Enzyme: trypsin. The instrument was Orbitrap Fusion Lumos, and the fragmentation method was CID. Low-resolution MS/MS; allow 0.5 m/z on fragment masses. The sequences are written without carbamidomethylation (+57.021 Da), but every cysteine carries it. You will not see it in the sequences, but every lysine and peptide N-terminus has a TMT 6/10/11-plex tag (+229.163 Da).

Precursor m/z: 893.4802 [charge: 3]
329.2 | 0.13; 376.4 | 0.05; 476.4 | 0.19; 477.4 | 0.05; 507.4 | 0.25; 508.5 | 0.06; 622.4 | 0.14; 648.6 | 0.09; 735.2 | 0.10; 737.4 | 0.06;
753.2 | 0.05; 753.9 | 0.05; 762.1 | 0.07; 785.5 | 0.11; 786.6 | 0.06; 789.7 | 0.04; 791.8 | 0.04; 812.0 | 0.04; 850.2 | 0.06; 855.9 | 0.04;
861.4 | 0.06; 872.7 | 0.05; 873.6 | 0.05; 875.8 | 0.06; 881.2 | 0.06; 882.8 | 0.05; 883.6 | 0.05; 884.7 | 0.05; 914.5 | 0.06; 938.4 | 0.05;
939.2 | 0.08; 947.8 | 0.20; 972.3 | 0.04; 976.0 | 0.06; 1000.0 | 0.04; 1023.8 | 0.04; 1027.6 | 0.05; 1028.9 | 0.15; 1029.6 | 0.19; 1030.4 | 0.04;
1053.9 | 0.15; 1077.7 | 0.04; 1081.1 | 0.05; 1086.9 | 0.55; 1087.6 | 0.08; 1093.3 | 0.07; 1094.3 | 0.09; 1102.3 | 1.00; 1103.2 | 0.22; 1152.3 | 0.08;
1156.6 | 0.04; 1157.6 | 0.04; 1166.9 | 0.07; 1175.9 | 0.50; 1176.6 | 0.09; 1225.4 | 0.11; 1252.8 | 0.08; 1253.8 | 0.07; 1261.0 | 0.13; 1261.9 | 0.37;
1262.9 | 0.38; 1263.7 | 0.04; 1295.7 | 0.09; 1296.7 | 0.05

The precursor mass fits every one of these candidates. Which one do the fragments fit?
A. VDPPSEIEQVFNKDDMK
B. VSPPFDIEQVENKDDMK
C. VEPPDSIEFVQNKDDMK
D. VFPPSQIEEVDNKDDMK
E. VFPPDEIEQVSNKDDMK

E, which is VFPPDEIEQVSNKDDMK. Compare the matched b and y ions: 11 for A, 11 for B, 11 for C, 13 for D and 22 for E.

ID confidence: very high, 99%
Labelled peaks:
329.2 b(1)
376.4 y(1)
476.4 b(2)
477.4 b(2) iso1
507.4 y(2)
508.5 y(2) iso1
622.4 y(3)
648.6 y(7)++
735.2 y(15)+++
737.4 y(4)
762.1 y(9)++
785.5 b(5)
786.6 b(5) iso1
914.5 b(6)
947.8 y(12)++
1027.6 b(7)
1028.9 b(14)++
1053.9 y(14)++
1086.9 b(15)++
1102.3 y(15)++
1152.3 b(16)++
1156.6 b(8)
1175.9 y(16)++
1295.7 y(7)
1296.7 y(7) iso1